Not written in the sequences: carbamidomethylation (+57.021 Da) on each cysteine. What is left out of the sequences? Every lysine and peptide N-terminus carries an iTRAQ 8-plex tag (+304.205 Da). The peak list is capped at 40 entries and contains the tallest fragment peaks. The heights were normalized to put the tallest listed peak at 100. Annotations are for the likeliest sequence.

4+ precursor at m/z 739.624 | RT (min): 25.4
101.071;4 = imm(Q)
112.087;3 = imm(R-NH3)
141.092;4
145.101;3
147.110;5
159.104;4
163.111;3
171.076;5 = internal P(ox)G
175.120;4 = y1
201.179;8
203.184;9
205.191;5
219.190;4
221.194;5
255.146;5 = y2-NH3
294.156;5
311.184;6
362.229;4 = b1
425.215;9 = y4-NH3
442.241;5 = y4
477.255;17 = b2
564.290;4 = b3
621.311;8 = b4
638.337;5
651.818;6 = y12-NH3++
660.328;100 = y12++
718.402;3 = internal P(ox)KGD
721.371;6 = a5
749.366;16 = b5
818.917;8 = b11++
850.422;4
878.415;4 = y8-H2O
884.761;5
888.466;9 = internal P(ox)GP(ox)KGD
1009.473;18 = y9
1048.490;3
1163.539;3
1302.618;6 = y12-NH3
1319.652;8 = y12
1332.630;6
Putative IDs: {"GDSGQP(ox)GP(ox)KGDPGRP(ox)GFSYP(ox)GPR": "very weak"}

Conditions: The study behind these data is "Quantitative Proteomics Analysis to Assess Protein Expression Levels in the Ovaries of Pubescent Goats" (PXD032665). Organism: Capra hircus. Sample details: strain: Anhui white goat; material: ovary; itraq mix: prepubertal and pubertal ovaries. Digestion of the proteins employed trypsin. Recorded on Q Exactive HF.